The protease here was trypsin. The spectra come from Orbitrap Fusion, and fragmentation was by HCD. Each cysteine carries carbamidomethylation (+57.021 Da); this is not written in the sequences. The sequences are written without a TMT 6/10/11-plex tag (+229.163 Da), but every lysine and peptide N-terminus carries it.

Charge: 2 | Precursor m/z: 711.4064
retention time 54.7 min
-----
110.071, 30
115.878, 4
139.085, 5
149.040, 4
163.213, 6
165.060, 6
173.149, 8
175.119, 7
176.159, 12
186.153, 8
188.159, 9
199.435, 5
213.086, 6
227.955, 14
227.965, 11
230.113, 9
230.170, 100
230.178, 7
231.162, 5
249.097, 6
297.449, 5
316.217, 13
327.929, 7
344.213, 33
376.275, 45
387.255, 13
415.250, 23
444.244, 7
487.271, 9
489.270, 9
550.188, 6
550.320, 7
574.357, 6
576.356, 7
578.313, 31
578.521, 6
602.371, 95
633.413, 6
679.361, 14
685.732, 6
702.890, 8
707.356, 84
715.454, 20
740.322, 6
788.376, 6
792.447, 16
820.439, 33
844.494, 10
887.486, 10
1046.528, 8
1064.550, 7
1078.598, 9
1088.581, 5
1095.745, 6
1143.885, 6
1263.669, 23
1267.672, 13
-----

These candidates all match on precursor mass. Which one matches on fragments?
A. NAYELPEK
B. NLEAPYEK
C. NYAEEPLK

A, NAYELPEK. Ion matches (b and y): 11 for A, 4 for B and 8 for C.

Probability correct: 99%
Peak annotations: whole tag (230.170), a1 (316.217), b1 (344.213), y1 (376.275), a2 (387.255), b2 (415.250), a3 (550.320), b3 (578.313), y3 (602.371), a4 (679.361), precursor-NH3++ (702.890), b4 (707.356), y4 (715.454), a5 (792.447), b5 (820.439), y5 (844.494), b7 (1046.528), y7 (1078.598)